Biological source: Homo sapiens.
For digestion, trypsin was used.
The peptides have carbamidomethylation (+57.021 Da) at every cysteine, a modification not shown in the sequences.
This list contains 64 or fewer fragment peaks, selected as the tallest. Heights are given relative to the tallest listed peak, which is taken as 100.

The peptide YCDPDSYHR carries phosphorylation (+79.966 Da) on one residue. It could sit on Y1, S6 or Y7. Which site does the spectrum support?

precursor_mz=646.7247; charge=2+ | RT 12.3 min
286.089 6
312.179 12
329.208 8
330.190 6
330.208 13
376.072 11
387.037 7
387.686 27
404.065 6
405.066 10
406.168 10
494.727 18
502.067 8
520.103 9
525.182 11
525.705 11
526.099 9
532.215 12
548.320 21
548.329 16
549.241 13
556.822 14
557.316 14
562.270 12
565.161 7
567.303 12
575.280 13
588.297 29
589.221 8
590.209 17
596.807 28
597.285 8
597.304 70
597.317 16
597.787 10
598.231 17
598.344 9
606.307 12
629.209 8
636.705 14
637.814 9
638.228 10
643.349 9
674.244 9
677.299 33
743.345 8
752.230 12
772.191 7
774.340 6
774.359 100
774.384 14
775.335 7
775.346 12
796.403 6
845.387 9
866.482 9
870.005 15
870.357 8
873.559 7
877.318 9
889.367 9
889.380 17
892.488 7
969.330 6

Looking at y6^2 at 387.686, y5 at 677.299 and y6 at 774.359, the match is with Y1, not with S6. y6^2 at 387.686, y5 at 677.299 and y6 at 774.359 can be matched with the modification on Y1, but not with it on Y7. The modification is placed on Y1, which gives Y(+79.97)CDPDSYHR.

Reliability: secure
Explained peaks:
y2 312.18
a2 376.07
y6^2 387.69
b2 404.07
y4 562.27
y5 677.30
y6 774.36
y7 889.38